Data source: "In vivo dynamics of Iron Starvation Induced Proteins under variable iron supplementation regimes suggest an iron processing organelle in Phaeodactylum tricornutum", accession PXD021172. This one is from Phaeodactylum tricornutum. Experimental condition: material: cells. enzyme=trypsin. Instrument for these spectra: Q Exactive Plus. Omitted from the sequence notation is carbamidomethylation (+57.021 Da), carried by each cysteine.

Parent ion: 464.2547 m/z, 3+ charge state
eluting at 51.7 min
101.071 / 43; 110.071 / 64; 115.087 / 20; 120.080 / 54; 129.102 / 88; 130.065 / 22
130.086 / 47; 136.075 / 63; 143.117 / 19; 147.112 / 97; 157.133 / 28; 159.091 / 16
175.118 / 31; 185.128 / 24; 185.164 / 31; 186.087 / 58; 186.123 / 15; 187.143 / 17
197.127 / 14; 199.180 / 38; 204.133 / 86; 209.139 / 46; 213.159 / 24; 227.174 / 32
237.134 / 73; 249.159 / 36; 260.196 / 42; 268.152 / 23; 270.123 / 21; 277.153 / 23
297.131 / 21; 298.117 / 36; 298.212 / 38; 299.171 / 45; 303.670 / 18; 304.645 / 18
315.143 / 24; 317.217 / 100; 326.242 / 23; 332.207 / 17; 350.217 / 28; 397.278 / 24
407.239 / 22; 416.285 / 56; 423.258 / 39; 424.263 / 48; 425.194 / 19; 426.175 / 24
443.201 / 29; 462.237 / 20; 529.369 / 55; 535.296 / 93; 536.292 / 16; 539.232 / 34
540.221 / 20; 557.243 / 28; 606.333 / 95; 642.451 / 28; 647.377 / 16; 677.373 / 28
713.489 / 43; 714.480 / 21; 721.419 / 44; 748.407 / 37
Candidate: QWQNIGQIYIK [99%]
Mods: none
Formula: C65H99N17O17
Calculated mass: 1389.7405 Da
Mass error: +1.3 ppm
Explained intensity: 32%
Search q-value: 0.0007
Matched peaks: 147.112 y1+ | 260.196 y2+ | 423.258 y3+ | 721.419 y6+ | 315.143 b2+ | 443.201 b3+ | 557.243 b4+ | 129.102 y1-H2O+ | 130.086 y1-NH3+ | 647.377 y5-NH3+ | 297.131 b2-H2O+ | 298.117 b2-NH3+ | 425.194 b3-H2O+ | 426.175 b3-NH3+ | 539.232 b4-H2O+ | 540.221 b4-NH3+ | 101.071 a1+ | 299.171 IGQ internal | 136.075 immonium Y | 159.091 immonium W